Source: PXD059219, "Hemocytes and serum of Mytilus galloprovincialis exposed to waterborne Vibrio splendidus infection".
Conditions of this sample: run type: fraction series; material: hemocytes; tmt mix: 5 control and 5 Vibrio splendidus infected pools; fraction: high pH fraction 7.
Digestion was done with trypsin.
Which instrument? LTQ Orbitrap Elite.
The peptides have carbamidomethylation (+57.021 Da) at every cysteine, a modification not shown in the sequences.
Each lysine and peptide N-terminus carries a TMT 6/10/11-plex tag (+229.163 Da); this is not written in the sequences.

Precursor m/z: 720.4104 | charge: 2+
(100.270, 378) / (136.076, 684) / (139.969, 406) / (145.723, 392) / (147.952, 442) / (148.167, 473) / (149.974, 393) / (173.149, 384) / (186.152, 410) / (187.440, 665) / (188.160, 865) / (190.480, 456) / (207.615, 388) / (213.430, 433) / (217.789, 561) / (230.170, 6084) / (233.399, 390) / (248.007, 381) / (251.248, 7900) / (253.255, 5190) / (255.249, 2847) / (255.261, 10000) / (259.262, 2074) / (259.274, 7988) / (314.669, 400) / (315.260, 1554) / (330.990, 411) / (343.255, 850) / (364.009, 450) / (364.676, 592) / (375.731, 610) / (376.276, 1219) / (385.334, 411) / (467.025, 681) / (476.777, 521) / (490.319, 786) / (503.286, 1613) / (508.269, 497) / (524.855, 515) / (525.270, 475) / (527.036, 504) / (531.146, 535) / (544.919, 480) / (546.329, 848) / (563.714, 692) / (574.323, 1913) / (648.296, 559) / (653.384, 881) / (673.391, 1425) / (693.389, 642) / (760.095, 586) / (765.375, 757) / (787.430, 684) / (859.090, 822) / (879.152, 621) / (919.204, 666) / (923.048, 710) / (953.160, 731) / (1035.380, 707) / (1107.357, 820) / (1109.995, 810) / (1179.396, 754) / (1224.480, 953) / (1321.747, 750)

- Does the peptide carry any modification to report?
  None.

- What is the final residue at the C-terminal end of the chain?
  Lysine (K)

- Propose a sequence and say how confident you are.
  LCAVNYNK [near certain, 99%]

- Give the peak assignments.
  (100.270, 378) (none) / (136.076, 684) (immonium Y) / (139.969, 406) (none) / (145.723, 392) (none) / (147.952, 442) (none) / (148.167, 473) (none) / (149.974, 393) (none) / (173.149, 384) (none) / (186.152, 410) (none) / (187.440, 665) (none) / (188.160, 865) (none) / (190.480, 456) (none) / (207.615, 388) (none) / (213.430, 433) (none) / (217.789, 561) (none) / (230.170, 6084) (cleaved tag) / (233.399, 390) (none) / (248.007, 381) (none) / (251.248, 7900) (none) / (253.255, 5190) (none) / (255.249, 2847) (none) / (255.261, 10000) (none) / (259.262, 2074) (none) / (259.274, 7988) (none) / (314.669, 400) (none) / (315.260, 1554) (a1) / (330.990, 411) (none) / (343.255, 850) (b1) / (364.009, 450) (none) / (364.676, 592) (none) / (375.731, 610) (none) / (376.276, 1219) (y1) / (385.334, 411) (none) / (467.025, 681) (none) / (476.777, 521) (none) / (490.319, 786) (y2) / (503.286, 1613) (b2) / (508.269, 497) (none) / (524.855, 515) (none) / (525.270, 475) (none) / (527.036, 504) (none) / (531.146, 535) (none) / (544.919, 480) (none) / (546.329, 848) (a3) / (563.714, 692) (none) / (574.323, 1913) (b3) / (648.296, 559) (none) / (653.384, 881) (y3) / (673.391, 1425) (b4) / (693.389, 642) (none) / (760.095, 586) (none) / (765.375, 757) (none) / (787.430, 684) (b5) / (859.090, 822) (none) / (879.152, 621) (none) / (919.204, 666) (none) / (923.048, 710) (none) / (953.160, 731) (none) / (1035.380, 707) (none) / (1107.357, 820) (none) / (1109.995, 810) (none) / (1179.396, 754) (none) / (1224.480, 953) (none) / (1321.747, 750) (none)

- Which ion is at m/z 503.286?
  m/z 503.286 is labelled b2, which refers to the first 2 residues (LC), charge 1+.

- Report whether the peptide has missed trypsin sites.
  No missed sites.

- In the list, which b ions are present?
  b1, b2, b3, b4 and b5.